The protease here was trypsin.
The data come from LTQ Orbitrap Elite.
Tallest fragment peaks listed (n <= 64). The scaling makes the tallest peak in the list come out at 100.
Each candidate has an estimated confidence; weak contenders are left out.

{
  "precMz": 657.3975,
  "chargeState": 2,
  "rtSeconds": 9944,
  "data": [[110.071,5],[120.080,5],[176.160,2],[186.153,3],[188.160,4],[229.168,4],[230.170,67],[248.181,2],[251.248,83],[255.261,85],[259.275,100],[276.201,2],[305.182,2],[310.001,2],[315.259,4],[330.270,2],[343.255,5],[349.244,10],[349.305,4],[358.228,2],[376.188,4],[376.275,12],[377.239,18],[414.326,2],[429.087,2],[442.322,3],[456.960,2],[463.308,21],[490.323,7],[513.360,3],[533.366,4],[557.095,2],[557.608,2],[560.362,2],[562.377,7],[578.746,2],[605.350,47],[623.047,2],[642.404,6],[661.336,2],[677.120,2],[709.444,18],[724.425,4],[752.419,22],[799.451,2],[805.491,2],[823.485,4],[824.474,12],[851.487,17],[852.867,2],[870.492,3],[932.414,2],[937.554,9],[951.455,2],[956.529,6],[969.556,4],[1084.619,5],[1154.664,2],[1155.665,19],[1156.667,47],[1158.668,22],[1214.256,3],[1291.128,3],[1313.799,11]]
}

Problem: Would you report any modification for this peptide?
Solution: Yes. Reportable: a TMT 6/10/11-plex tag on the N-terminus and a TMT 6/10/11-plex tag on K7.

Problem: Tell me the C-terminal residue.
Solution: K, lysine.

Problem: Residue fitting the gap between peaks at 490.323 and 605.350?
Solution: They sit 115.027 apart, and that matches aspartate (D) (residue mass 115.027).

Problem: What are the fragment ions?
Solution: y1 at 376.28 | y2 at 463.31 | y3 at 562.38 | y4 at 709.44 | y5 at 824.47 | y6 at 937.55 | b1 at 377.24 | b2 at 490.32 | b3 at 605.35 | b4 at 752.42 | b5 at 851.49 | a1 at 349.24 | a4 at 724.43 | internal-IDF at 376.19 | immonium F at 120.08 | tag ion at 230.17

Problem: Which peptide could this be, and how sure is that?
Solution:
* (+229.16)-FIDFVSK(+229.16)	near certain, 98%

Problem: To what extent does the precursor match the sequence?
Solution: From the calculated m/z, 657.3971, an error of +0.6 ppm follows.

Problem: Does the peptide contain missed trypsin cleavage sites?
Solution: None were missed.